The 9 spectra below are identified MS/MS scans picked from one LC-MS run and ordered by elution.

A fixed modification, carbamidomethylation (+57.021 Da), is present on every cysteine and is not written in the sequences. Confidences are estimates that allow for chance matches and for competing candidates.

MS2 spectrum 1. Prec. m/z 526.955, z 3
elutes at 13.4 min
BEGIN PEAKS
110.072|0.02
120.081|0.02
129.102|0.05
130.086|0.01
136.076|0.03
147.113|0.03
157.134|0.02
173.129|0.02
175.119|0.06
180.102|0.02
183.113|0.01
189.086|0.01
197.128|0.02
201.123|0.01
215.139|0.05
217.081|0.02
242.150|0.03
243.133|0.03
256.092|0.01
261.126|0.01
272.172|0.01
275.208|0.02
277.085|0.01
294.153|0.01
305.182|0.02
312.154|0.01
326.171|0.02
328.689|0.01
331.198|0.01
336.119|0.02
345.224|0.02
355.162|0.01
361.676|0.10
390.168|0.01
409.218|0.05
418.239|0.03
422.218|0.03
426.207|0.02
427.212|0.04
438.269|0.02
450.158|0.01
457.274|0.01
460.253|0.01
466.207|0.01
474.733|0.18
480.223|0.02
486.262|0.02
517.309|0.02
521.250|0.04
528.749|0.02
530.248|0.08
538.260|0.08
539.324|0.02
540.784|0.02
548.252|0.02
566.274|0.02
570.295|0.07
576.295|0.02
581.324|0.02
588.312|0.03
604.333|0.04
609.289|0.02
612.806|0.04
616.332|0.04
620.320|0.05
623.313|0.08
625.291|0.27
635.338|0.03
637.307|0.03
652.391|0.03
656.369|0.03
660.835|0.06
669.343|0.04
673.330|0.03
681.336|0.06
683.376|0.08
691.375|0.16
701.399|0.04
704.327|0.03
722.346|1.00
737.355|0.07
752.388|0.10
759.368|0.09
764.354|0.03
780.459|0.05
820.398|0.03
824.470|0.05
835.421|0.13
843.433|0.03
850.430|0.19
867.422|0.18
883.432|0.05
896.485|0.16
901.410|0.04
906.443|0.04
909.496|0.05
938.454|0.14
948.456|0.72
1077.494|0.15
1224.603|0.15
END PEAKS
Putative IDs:
1) AAVLGSGNEQLTYKK: 90%
Mods: none
Fragment assignments:
m/z 129.102: y1-H2O
m/z 130.086: y1-NH3
m/z 136.076: immonium Y
m/z 147.113: y1
m/z 242.150: b3
m/z 275.208: y2
m/z 438.269: y3
m/z 539.324: y4
m/z 540.784: y9^2
m/z 612.806: y11^2
m/z 652.391: y5
m/z 660.835: y12-NH3^2
m/z 780.459: y6
m/z 909.496: y7
m/z 1224.603: y11
Probable co-eluting peptide: LEIM(+15.99)EPCSSVKDR [z=3] - y1 175.119, b2 243.133, y3 418.239, y4 517.309, y6 691.375, y8 948.456, y9 1077.494

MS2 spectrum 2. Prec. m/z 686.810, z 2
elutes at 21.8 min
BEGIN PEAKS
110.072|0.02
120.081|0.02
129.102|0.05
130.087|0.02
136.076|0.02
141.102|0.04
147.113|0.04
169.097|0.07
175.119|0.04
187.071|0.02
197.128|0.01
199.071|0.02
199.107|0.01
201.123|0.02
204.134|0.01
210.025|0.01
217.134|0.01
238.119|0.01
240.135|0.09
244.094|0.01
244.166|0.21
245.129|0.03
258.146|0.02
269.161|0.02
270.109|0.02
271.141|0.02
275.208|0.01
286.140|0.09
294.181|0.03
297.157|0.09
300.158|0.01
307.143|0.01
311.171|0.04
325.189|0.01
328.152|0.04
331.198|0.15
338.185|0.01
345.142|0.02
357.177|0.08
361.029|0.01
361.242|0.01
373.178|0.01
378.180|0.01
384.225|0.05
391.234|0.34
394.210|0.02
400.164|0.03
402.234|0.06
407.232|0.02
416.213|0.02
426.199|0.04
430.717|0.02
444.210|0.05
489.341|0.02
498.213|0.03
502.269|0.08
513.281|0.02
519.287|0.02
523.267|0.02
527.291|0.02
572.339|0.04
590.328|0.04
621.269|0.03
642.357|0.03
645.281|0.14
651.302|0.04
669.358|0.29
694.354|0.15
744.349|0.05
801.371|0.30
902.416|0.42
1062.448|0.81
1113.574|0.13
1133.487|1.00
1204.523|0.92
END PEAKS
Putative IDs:
1) APAACTGVFCYR: 99%
Mods: only the fixed ones
Fragment assignments:
m/z 120.081: immonium F
m/z 136.076: immonium Y
m/z 141.102: a2
m/z 169.097: b2
m/z 175.119: y1
m/z 240.135: b3
m/z 258.146: int TGV
m/z 311.171: b4
m/z 338.185: y2
m/z 400.164: int PAAC
m/z 498.213: y3
m/z 645.281: y4
m/z 744.349: y5
m/z 801.371: y6
m/z 902.416: y7
m/z 1062.448: y8
m/z 1133.487: y9
m/z 1204.523: y10

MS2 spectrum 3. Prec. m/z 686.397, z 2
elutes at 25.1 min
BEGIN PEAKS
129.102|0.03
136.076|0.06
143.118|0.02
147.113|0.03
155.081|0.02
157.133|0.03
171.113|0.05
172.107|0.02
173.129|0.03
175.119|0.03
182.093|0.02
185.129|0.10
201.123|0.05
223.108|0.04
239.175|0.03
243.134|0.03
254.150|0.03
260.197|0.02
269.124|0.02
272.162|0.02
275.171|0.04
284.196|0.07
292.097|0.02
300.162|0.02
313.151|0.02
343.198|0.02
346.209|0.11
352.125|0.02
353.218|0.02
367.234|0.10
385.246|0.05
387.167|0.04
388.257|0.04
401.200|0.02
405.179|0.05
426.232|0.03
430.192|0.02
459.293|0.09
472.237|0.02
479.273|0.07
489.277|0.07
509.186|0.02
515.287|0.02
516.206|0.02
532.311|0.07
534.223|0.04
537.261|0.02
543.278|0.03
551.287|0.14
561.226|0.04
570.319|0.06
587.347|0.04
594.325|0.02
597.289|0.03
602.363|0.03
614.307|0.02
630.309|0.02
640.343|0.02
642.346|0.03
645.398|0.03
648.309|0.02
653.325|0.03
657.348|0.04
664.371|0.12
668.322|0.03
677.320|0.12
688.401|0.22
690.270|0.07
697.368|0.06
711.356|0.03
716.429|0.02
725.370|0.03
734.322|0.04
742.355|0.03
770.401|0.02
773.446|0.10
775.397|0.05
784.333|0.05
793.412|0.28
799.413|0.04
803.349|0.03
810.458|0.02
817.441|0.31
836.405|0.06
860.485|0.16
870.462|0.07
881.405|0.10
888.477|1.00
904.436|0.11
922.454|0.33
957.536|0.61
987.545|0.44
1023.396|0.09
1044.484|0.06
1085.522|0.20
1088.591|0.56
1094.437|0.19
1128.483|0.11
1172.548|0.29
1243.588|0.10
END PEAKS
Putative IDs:
1) LAVTVAETQLAGAK: 99%
Mods: none
Fragment assignments:
m/z 129.102: y1-H2O
m/z 147.113: y1
m/z 157.133: a2
m/z 185.129: b2
m/z 201.123: y2-NH3
m/z 254.150: int AVT-H2O
m/z 272.162: int AVT
m/z 275.171: y3
m/z 284.196: b3
m/z 343.198: int TQL
m/z 346.209: y4
m/z 367.234: b4-H2O
m/z 385.246: b4
m/z 401.200: int TVAE
m/z 430.192: int AETQ
m/z 459.293: y5
m/z 472.237: int ETQL
m/z 570.319: y6-NH3
m/z 587.347: y6
m/z 688.401: y7
m/z 817.441: y8
m/z 870.462: y9-H2O
m/z 888.477: y9
m/z 987.545: y10
m/z 1088.591: y11

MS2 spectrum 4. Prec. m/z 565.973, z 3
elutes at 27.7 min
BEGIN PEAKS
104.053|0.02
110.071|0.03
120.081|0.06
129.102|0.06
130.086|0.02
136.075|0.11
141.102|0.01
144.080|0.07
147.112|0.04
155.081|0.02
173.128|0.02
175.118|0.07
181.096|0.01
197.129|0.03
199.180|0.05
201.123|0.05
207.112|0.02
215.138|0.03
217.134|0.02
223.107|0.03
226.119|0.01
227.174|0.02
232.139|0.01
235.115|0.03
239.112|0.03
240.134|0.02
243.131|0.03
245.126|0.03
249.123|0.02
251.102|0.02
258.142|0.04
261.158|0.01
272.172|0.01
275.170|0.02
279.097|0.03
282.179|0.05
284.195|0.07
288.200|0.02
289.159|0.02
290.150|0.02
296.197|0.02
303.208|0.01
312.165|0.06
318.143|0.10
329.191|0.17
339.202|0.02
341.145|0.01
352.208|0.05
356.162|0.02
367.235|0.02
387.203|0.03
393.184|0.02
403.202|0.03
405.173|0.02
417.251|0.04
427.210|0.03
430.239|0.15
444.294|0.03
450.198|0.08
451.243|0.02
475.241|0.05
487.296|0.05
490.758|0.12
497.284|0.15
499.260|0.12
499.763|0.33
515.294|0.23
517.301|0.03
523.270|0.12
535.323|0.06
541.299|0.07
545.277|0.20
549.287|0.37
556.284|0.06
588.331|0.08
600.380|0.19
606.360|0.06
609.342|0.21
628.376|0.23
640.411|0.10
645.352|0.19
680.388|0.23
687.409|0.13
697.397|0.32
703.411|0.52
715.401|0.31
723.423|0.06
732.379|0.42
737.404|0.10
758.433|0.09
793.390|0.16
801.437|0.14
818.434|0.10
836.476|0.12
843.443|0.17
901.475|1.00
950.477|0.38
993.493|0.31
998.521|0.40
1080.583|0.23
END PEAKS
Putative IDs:
1) RVTGTLSYDPALFQK: 99%
Mods: none
Fragment assignments:
m/z 120.081: b2-NH3^2
m/z 129.102: y1-H2O
m/z 130.086: y1-NH3
m/z 136.075: immonium Y
m/z 147.112: y1
m/z 258.142: y2-NH3
m/z 275.170: y2
m/z 282.179: int PAL
m/z 352.208: y6^2
m/z 487.296: a5
m/z 497.284: b5-H2O
m/z 515.294: b5
m/z 535.323: y4
m/z 600.380: a6
m/z 606.360: y5
m/z 628.376: b6
m/z 687.409: a7
m/z 697.397: b7-H2O
m/z 703.411: y6
m/z 715.401: b7
m/z 818.434: y7
m/z 993.493: b9

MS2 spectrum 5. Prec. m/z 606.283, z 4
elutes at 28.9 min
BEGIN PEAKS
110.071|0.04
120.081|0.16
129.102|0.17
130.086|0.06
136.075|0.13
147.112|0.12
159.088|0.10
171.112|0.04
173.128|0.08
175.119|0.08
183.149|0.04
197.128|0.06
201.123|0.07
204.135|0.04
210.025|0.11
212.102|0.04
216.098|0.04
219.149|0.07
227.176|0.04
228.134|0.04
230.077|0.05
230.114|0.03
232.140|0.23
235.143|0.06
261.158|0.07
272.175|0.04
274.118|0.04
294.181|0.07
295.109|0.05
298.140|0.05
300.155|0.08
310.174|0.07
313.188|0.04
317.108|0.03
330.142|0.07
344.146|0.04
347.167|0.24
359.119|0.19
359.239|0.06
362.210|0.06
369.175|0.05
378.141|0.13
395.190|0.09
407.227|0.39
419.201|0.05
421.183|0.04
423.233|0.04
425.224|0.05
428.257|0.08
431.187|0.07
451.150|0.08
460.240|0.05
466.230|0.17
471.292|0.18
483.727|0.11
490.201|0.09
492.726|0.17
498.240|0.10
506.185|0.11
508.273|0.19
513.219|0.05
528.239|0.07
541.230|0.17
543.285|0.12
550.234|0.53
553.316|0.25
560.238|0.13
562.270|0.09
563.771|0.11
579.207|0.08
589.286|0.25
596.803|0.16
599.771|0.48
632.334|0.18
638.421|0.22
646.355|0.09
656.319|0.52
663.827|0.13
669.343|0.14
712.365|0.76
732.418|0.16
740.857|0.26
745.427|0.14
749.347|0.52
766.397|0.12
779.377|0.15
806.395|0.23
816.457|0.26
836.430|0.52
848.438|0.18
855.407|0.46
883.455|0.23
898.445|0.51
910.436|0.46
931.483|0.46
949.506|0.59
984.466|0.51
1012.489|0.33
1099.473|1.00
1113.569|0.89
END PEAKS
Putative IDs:
1) YVVM(+15.99)STDLGELVDEGEDNRHK: 90%
Mods: oxidation on M4
Fragment assignments:
m/z 110.071: immonium H
m/z 129.102: y1-H2O
m/z 130.086: y1-NH3
m/z 136.075: immonium Y
m/z 147.112: y1
m/z 235.143: a2
m/z 300.155: int LGE
m/z 344.146: int VDE
m/z 359.119: int EDN
m/z 362.210: b3
m/z 419.201: y7-H2O^2
m/z 451.150: int M(+15.99)STD
m/z 483.727: y8-H2O^2
m/z 492.726: y8^2
m/z 541.230: y9-H2O^2
m/z 550.234: y9^2
m/z 599.771: y10^2
m/z 656.319: y11^2
m/z 669.343: y5
m/z 749.347: y13^2
m/z 855.407: y7
m/z 984.466: y8
m/z 1099.473: y9

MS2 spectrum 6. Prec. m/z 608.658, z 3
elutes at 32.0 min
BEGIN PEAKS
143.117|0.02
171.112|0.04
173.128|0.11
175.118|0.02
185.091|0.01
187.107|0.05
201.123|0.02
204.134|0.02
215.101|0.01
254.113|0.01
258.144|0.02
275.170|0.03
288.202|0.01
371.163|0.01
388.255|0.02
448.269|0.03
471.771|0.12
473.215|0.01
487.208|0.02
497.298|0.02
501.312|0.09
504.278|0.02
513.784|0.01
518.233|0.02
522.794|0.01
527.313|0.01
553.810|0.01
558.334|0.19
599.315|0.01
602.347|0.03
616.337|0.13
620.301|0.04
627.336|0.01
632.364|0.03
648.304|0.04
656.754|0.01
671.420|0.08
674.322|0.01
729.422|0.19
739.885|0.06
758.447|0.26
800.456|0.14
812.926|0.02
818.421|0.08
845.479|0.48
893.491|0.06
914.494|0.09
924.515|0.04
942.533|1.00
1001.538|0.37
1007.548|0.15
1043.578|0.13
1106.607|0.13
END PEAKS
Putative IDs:
1) SLGAQNFVNYKDVIAGK: 90%
Mods: none
Fragment assignments:
m/z 173.128: a2
m/z 187.107: y2-NH3
m/z 201.123: b2
m/z 204.134: y2
m/z 258.144: b3
m/z 275.170: y3
m/z 388.255: y4
m/z 504.278: y9^2
m/z 553.810: y10^2
m/z 602.347: y6
m/z 627.336: y11^2
m/z 739.885: y13-NH3^2
m/z 1007.548: y9
m/z 1106.607: y10

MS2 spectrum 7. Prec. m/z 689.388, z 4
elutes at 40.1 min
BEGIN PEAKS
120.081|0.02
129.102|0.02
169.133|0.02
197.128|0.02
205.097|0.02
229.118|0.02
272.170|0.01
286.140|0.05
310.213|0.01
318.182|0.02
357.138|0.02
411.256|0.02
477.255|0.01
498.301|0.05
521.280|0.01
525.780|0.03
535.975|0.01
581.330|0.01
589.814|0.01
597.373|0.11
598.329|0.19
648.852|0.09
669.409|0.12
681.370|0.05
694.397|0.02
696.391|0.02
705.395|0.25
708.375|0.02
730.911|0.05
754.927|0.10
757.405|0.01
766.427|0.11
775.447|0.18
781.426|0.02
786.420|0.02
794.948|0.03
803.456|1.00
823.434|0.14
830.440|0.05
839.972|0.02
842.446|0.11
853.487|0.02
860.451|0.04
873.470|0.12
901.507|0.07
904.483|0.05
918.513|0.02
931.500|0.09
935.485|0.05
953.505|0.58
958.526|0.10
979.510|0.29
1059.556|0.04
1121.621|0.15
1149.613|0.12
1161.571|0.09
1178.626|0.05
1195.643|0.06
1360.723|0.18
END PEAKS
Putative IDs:
1) LRLDVPGSDPVPVLTPLGQESVGRPR: 90%
Mods: none
Fragment assignments:
m/z 169.133: int VP-CO
m/z 197.128: int VP
m/z 229.118: int LD
m/z 272.170: y2
m/z 310.213: int PVL
m/z 357.138: int PGSD
m/z 411.256: int PVLT
m/z 477.255: b9^2
m/z 498.301: b4
m/z 525.780: b10^2
m/z 535.975: y15^3
m/z 589.814: y11-NH3^2
m/z 597.373: b5
m/z 598.329: y11^2
m/z 648.852: y12^2
m/z 696.391: y13-H2O^2
m/z 705.395: y13^2
m/z 754.927: y14^2
m/z 794.948: y15-NH3^2
m/z 803.456: y15^2
m/z 901.507: y17^2
m/z 935.485: b9-H2O
m/z 953.505: b9
m/z 1121.621: a11
m/z 1149.613: b11
m/z 1178.626: y11-NH3
m/z 1195.643: y11

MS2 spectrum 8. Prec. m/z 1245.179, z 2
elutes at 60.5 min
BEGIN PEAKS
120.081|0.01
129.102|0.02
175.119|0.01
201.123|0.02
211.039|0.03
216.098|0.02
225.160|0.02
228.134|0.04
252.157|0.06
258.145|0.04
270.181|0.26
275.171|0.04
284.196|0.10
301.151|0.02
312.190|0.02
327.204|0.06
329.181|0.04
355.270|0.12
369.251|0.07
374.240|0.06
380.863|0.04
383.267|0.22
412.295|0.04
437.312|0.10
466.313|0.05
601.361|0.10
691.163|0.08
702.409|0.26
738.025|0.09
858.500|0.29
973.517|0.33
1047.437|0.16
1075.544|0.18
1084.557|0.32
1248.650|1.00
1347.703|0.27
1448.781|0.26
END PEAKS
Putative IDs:
1) VGILVGSGMGGLTVFQDGVTNLVQK: 90%
Mods: none
Fragment assignments:
m/z 120.081: immonium F
m/z 129.102: a2
m/z 201.123: int TV
m/z 216.098: int TN
m/z 228.134: int NL
m/z 258.145: y2-NH3
m/z 270.181: b3
m/z 275.171: y2
m/z 284.196: int GIL
m/z 301.151: int VGSG
m/z 329.181: int TNL
m/z 355.270: a4
m/z 374.240: y3
m/z 383.267: b4
m/z 601.361: y5
m/z 702.409: y6
m/z 858.500: y8
m/z 973.517: y9
m/z 1084.557: y10-NH3
m/z 1248.650: y11
m/z 1347.703: y12
m/z 1448.781: y13

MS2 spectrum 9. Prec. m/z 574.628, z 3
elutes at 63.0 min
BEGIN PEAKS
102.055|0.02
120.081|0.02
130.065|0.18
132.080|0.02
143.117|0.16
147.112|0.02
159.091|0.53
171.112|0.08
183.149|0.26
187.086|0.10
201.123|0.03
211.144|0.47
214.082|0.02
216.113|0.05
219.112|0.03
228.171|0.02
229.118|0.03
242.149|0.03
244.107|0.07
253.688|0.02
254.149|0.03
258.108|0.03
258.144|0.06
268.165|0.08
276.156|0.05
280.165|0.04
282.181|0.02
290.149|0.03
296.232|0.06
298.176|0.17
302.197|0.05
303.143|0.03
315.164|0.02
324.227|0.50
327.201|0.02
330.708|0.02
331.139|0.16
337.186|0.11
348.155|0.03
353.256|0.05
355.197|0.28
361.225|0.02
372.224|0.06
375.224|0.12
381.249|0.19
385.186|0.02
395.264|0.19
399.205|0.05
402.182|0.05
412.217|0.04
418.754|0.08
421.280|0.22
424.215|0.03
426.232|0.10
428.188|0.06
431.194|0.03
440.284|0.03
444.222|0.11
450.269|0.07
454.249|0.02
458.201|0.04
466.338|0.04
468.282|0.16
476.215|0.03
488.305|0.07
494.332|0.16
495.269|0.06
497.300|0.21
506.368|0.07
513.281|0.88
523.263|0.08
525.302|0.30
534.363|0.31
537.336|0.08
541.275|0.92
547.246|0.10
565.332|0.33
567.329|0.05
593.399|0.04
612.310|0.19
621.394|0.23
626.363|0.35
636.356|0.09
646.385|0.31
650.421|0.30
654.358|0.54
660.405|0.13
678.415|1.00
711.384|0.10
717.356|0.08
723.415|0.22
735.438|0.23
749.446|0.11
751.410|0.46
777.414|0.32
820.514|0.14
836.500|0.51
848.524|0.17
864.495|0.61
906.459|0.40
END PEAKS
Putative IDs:
1) GAEFAAVAVEMASLVEK: 90%
Mods: none
Fragment assignments:
m/z 102.055: immonium E
m/z 120.081: immonium F
m/z 147.112: y1
m/z 258.108: b3
m/z 258.144: y2-H2O
m/z 276.156: y2
m/z 375.224: y3
m/z 458.201: b5-H2O
m/z 476.215: b5
m/z 488.305: y4
m/z 547.246: b6
m/z 646.385: y6
m/z 717.356: b8
m/z 777.414: y7
m/z 906.459: y8

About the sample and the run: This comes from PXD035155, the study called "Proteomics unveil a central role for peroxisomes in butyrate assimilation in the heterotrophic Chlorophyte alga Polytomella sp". This sample is of Polytomella sp. SAG 198.80 origin. The study asks which metabolic pathways let the non-photosynthetic green alga Polytomella sp. assimilate butyrate, a volatile fatty acid found in dark fermentation effluents. Cells were grown on acetate or butyrate at 1 gC/L, sampled in exponential phase and compared by label-free quantitative proteomics, with three biological replicates per carbon source. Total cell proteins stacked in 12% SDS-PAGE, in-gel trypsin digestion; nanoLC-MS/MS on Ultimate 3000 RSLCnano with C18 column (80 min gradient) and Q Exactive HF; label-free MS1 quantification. The sample: strain: SAG 198.80; material: cells; medium: HBP medium with butyrate (1 gC/L); time: exponential growth phase. Peptides were produced with trypsin as the protease. Run on Q Exactive HF.